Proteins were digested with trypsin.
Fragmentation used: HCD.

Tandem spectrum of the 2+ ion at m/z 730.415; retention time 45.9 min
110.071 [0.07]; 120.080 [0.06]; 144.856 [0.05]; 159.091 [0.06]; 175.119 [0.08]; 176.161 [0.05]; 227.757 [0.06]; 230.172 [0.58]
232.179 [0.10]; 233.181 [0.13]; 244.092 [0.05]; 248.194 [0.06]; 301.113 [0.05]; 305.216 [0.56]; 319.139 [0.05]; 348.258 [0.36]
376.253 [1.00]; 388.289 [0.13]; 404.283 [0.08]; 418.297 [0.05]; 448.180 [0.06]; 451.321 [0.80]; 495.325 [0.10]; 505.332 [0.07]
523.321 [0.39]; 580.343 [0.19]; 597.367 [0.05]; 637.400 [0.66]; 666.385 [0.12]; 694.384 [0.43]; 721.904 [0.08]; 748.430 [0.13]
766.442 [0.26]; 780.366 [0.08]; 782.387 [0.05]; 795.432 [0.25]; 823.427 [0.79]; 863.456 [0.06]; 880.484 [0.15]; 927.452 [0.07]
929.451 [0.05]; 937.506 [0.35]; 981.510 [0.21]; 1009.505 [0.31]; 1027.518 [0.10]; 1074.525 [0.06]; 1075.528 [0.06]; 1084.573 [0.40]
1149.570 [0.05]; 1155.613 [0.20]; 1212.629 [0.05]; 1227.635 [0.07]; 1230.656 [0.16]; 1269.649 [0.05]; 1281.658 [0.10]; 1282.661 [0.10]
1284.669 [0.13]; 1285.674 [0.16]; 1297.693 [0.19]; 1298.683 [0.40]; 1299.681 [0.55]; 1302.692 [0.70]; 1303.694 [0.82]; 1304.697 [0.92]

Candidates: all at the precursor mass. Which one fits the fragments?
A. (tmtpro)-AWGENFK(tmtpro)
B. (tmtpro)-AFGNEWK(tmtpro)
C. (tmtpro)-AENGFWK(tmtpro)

Answer: B
Count of matched b and y ions: 4 for A, 12 for B and 6 for C.

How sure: high, 99%
Peaks accounted for:
  451.321 y1
  637.400 y2
  766.442 y3
  880.484 y4
  937.506 y5
  1084.573 y6
  376.253 b1
  523.321 b2
  580.343 b3
  694.384 b4
  823.427 b5
  1009.505 b6
  748.430 y3-H2O
  863.456 y4-NH3
  348.258 a1
  495.325 a2
  666.385 a4
  795.432 a5
  981.510 a6
  721.904 p-NH3 2+
  244.092 internal-NE
  301.113 internal-GNE
  319.139 internal-FGN
  448.180 internal-FGNE
  120.080 imm(F)
  159.091 imm(W)
  305.216 cleaved tag